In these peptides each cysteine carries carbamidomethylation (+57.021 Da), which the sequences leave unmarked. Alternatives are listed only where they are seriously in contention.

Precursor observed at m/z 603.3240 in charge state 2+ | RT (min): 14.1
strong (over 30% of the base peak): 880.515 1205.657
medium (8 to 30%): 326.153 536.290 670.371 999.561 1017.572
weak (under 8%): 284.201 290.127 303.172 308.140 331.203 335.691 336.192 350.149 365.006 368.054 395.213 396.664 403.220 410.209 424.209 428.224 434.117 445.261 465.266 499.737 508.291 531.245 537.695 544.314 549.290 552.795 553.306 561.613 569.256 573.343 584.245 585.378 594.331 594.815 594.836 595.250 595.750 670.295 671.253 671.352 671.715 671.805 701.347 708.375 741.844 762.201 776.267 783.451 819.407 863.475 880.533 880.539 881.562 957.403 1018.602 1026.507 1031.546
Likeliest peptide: TSHPLPQGVNR
Reliability: 99%
Also possible: none in contention
Modifications: none
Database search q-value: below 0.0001
Order not shown by the fragments: P6-Q7, G8-N10
Fragment ions:
1205.657: precursor
880.515: y(8)
1017.572: y(9)
326.153: b(3)
670.371: y(6)
536.290: b(5)
783.451: y(7)
308.140: b(3)-H2O
445.261: y(4)
594.836: precursor-H2O(2+) isotope
594.331: precursor-H2O(2+)
863.475: y(8)-NH3
1031.546: b(10)
552.795: y(10)(2+)
428.224: y(4)-NH3
594.815: precursor-NH3(2+)
335.691: y(6)(2+)

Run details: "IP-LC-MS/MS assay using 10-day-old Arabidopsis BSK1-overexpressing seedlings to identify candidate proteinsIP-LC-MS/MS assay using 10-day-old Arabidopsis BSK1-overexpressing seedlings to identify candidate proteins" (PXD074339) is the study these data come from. The sample was prepared from Arabidopsis thaliana. Experimental condition: material: seedlings; time: 10 days; extract: anti-GFP immunoprecipitation. The protease used was trypsin. The measurements used timsTOF Pro as the mass spectrometer and CID for fragmentation.